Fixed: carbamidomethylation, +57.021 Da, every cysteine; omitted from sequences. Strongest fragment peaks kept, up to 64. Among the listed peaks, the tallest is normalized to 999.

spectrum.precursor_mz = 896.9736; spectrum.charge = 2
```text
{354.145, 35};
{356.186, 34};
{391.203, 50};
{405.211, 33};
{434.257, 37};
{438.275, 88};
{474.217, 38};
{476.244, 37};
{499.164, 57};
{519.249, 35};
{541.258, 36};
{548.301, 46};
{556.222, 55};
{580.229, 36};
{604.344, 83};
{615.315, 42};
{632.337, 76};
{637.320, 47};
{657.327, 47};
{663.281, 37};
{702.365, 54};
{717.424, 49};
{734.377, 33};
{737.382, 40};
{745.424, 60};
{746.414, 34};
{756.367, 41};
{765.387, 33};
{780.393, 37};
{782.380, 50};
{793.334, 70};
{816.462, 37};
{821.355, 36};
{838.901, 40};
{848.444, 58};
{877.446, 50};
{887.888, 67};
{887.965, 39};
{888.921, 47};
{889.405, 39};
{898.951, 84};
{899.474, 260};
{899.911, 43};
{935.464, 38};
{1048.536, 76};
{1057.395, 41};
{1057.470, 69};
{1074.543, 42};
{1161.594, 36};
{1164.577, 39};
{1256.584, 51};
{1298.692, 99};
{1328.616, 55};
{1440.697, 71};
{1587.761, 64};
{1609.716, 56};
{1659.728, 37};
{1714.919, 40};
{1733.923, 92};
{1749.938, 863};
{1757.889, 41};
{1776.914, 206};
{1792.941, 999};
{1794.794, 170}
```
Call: KFDQLLAEEK[Carbamyl]NISSK [40%]
What each peak is: 391.203 b(3)+ | 434.257 y(4)+ | 519.249 b(4)+ | 548.301 y(5)+ | 604.344 a(5)+ | 615.315 b(5)-NH3+ | 632.337 b(5)+ | 702.365 y(6)-NH3+ | 717.424 a(6)+ | 745.424 b(6)+ | 780.393 b(13)++ | 816.462 b(7)+ | 848.444 y(7)+ | 887.965 precursor-H2O++ | 1048.536 y(9)+ | 1074.543 b(9)+ | 1161.594 y(10)+ | 1792.941 precursor+

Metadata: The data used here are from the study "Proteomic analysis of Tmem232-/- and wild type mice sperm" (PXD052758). Organism(s): Mus musculus. The protein sample was treated with trypsin for digestion. Source instrument: timsTOF Pro. Fragment m/z values are singly charged equivalents where a charge could be assigned, and as recorded otherwise.